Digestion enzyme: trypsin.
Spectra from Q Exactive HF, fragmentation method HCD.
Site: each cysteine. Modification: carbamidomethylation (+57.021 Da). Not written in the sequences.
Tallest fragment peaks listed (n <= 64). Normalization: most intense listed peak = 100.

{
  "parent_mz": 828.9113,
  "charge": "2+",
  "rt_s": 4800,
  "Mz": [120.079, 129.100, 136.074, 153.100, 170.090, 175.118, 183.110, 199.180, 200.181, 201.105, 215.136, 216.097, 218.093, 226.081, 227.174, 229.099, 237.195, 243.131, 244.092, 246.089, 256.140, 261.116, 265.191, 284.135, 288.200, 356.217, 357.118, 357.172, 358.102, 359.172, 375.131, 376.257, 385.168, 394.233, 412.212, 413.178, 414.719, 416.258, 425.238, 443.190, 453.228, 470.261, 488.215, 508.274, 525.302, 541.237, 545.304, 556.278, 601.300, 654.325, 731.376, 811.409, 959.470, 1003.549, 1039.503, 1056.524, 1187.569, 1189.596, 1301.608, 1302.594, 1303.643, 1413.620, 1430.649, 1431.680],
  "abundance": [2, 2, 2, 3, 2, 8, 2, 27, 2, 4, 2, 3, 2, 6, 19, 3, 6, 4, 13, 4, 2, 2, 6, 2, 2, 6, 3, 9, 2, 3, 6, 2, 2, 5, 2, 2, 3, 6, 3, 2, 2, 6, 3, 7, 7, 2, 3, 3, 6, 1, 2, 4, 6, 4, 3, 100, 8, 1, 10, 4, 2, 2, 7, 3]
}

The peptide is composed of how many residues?
Residue count: 13.

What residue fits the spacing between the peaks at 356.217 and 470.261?
Peak-to-peak difference 114.044; matches asparagine (N), residue mass 114.043.

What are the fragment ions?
{"1056.524": "y8", "199.180": "a2", "227.174": "b2", "244.092": "int EN", "1301.608": "y10", "357.172": "int LEN", "1187.569": "y9", "175.118": "y1", "1430.649": "y11", "959.470": "y7", "375.131": "int ENM", "470.261": "b4", "226.081": "int EN-H2O", "416.258": "y3", "601.300": "b5", "356.217": "b3", "246.089": "int NM", "243.131": "int LE", "811.409": "y6-NH3", "201.105": "int MP-CO", "229.099": "int MP", "1039.503": "y8-NH3", "488.215": "int LENM", "545.304": "y4", "216.097": "int EN-CO", "414.719": "y6++", "218.093": "int NM-CO", "288.200": "y2", "731.376": "y5", "413.178": "int PWE", "1413.620": "y11-NH3", "200.181": "a2 isotope", "215.136": "int LE-CO", "453.228": "b4-NH3", "541.237": "int PWEQ", "654.325": "int PWEQI"}

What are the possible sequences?
LLENMPMPWEQIR (prob. 0.99)

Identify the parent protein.
Pre-mRNA-processing-splicing factor 8 (Prpf8, Q99PV0), residues 102 to 114.